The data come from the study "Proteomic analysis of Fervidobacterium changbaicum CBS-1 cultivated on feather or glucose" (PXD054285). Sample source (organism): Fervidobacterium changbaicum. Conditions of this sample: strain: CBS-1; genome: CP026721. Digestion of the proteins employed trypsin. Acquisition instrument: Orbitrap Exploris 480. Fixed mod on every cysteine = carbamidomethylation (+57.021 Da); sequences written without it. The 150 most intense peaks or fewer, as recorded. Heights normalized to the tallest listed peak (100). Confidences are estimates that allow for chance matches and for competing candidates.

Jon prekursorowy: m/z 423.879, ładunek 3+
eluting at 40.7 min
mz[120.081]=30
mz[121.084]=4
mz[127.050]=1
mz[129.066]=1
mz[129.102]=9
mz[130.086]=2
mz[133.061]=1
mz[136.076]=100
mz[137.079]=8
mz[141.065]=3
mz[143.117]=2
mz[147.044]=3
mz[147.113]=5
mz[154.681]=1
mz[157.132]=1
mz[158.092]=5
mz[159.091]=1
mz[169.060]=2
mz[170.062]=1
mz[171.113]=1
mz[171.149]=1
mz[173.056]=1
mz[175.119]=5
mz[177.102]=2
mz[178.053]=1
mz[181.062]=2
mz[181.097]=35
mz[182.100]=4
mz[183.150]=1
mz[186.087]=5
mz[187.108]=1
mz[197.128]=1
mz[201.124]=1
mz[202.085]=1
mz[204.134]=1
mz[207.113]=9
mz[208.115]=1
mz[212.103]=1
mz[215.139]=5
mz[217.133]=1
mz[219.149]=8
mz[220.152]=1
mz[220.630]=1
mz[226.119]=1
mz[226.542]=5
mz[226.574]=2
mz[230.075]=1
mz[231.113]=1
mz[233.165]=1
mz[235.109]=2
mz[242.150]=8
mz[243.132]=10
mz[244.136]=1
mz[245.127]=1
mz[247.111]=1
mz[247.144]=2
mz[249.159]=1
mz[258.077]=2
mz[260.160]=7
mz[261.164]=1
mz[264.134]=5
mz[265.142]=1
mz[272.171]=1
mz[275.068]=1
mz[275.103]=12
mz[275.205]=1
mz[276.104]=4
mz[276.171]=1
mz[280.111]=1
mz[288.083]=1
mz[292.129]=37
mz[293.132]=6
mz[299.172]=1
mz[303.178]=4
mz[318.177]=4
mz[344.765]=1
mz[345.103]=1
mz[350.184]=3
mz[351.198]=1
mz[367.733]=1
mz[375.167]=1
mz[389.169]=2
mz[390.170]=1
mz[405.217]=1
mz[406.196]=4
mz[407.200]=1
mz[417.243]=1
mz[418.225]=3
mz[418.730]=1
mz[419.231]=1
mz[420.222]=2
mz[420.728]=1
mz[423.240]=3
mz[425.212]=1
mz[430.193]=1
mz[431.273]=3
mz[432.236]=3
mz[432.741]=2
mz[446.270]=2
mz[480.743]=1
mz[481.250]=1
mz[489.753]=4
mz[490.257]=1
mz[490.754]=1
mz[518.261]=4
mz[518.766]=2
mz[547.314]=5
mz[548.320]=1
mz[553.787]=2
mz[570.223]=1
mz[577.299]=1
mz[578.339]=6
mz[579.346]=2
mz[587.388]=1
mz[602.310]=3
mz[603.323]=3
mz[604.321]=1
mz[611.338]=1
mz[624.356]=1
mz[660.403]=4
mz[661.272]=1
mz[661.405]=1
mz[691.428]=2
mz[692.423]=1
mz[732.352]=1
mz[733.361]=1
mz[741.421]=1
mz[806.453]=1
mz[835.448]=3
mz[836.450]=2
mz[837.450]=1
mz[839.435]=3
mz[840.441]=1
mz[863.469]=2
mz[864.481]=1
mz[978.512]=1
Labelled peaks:
immonium F	120.081
immonium F+i	121.084
int AG	129.066
immonium Y	136.076
immonium Y+i	137.079
y1-NH3	158.092
int GN(+0.98)	173.056
y1	175.119
a2	207.113
a2+i	208.115
int GN(+0.98)G	230.075
b2	235.109
a3	264.134
int FK	276.171
int N(+0.98)GD	288.083
b3	292.129
b3+i	293.132
y3	303.178
int GN(+0.98)GD	345.103
y4	431.273
y8²⁺	432.236
y8²⁺+i	432.741
y9-H2O²⁺	480.743
y9²⁺	489.753
y9²⁺+i	490.257
y9²⁺+2i	490.754
y10²⁺	518.261
y10²⁺+i	518.766
y11²⁺	553.787
y5	578.339
y5+i	579.346
y6	691.428
y7	806.453
y8	863.469
y9	978.512
Ranked matches:
1. YAGN(+0.98)GDIFKGAR, firm, 99%
Molecular formula: C56H84N16O18 | Species: Fervidobacterium changbaicum | Residues whose order the peaks leave open: G10-A11